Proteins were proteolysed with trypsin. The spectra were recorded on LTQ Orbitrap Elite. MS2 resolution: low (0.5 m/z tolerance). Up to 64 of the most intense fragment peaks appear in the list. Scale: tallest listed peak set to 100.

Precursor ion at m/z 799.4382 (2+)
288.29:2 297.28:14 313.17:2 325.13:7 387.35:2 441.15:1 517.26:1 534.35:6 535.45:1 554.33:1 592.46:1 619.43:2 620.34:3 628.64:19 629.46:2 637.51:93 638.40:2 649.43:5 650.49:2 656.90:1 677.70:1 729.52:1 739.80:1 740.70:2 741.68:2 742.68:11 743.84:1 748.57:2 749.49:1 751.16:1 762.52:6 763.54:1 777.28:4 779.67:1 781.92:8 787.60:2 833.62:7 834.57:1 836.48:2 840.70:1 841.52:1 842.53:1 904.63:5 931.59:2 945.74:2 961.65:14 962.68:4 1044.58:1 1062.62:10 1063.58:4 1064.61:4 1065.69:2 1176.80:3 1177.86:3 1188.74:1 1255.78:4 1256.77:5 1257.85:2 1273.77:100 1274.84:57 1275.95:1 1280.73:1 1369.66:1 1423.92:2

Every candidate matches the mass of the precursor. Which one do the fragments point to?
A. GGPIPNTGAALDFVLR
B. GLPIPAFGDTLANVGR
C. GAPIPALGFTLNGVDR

Choose A, GGPIPNTGAALDFVLR. Count of matched b and y ions: 17 for A, 2 for B and 3 for C.

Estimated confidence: confident
Peak identities:
- 288.29: y2
- 387.35: y3
- 534.35: y4
- 649.43: y5
- 762.52: y6
- 833.62: y7
- 904.63: y8
- 961.65: y9
- 1062.62: y10
- 1176.80: y11
- 1273.77: y12
- 742.68: y14^2
- 325.13: b4
- 836.48: b10
- 1064.61: b12
- 1255.78: y12-18
- 1256.77: y12-17
- 628.64: y12-18^2
- 620.34: b7-17
- 297.28: a4
- 637.51: y12^2 or b7
- 535.45: y4 13C
- 650.49: y5 13C
- 763.54: y6 13C
- 834.57: y7 13C
- 962.68: y9 13C
- 1063.58: y10 13C
- 1065.69: b12 13C
- 1257.85: y12-17 13C
- 1274.84: y12 13C